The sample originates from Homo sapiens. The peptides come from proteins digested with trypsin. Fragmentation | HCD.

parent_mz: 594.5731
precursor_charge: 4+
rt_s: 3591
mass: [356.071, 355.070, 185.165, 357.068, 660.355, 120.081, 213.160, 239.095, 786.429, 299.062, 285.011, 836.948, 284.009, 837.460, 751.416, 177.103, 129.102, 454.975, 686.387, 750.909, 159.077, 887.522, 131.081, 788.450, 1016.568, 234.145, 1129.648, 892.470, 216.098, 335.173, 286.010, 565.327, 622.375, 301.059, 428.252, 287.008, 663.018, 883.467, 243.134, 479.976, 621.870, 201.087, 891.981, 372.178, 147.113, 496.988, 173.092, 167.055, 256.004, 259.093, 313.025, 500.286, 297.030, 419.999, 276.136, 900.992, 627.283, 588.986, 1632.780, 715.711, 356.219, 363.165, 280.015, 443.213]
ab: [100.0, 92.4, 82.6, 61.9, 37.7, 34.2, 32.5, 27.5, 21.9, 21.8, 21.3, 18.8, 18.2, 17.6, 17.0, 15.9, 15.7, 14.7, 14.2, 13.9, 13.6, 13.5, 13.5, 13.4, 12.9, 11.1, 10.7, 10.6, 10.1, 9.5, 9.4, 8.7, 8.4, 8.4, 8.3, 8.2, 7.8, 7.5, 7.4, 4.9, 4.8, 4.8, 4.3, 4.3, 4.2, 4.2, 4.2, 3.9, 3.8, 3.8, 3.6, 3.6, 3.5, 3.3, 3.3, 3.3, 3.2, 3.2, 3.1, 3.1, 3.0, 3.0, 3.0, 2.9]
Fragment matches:
120.081  imm(F)
129.102  y1-H2O
147.113  y1
185.165  a2
213.160  b2
216.098  int(SAG)
234.145  y2
276.136  int(AGF)
356.219  int(ELL)
363.165  int(SAGF)
372.178  int(EEL)
428.252  b5
443.213  int(AEEL)
565.327  y10 2+
621.870  y11 2+
660.355  y6
686.387  y12 2+
750.909  y13 2+
751.416  y13 2+ M+1
786.429  y14 2+
788.450  y7
836.948  y15 2+
887.522  y8
891.981  y16-H2O 2+
892.470  y16-NH3 2+
900.992  y16 2+
1016.568  y9
1129.648  y10
Peptide call: LVSAGFQTAEELLEVKPSELSK
Reliability: 0.99
Also possible: none in contention
PTMs: none
Chemical formula: C106H175N25O36
Theoretical neutral mass: 2374.2632 Da
Precursor mass error: +0.1 ppm
Matched intensity: 44%
Bond coverage: 15 of 21
Measured neutral mass: 2374.263 Da